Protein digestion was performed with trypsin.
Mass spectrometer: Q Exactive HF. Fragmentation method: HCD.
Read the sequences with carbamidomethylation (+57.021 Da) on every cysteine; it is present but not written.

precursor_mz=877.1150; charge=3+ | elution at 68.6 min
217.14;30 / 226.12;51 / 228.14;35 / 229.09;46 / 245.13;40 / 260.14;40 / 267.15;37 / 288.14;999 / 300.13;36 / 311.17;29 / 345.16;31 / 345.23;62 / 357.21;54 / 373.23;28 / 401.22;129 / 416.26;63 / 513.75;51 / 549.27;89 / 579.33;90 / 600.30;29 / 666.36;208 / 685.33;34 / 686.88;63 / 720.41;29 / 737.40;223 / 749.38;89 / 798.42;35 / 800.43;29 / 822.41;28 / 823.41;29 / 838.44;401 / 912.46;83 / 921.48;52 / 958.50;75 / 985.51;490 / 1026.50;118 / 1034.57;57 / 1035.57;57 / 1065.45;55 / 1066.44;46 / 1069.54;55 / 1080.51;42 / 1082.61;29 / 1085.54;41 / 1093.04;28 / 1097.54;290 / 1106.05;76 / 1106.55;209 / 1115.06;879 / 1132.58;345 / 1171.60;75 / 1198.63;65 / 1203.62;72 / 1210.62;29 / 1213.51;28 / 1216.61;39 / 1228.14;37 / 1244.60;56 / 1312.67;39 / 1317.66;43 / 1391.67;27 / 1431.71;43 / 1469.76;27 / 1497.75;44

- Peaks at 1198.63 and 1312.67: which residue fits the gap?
  Taking the difference yields 114.04, in agreement with asparagine (N), residue mass 114.04.

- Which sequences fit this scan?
  - (+43.01)-MLLPTDRNTLNNAFFTASYAGLR (0.85)

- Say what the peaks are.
  - 228.14: internal LN
- 229.09: internal NN
- 260.14: a2
- 288.14: b2
- 300.13: internal NNA
- 345.23: y3
- 373.23: a3
- 401.22: b3
- 416.26: y4
- 579.33: y5
- 666.36: y6
- 685.33: internal PTDRNT
- 737.40: y7
- 749.38: b13 2+
- 838.44: y8
- 958.50: y17 2+
- 985.51: y9
- 1085.54: b9
- 1106.05: y20-H2O 2+
- 1106.55: y20-NH3 2+
- 1115.06: y20 2+
- 1132.58: y10
- 1171.60: y21 2+
- 1198.63: b10
- 1203.62: y11
- 1228.14: y22 2+
- 1312.67: b11
- 1317.66: y12
- 1431.71: y13
- 1469.76: a13
- 1497.75: b13

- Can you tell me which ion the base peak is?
  Ion b2 is the peak at m/z 288.14: the first 2 residues (ML), charge 1+.

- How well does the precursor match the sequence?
  The theoretical m/z is 877.1112, which gives an error of +4.3 ppm.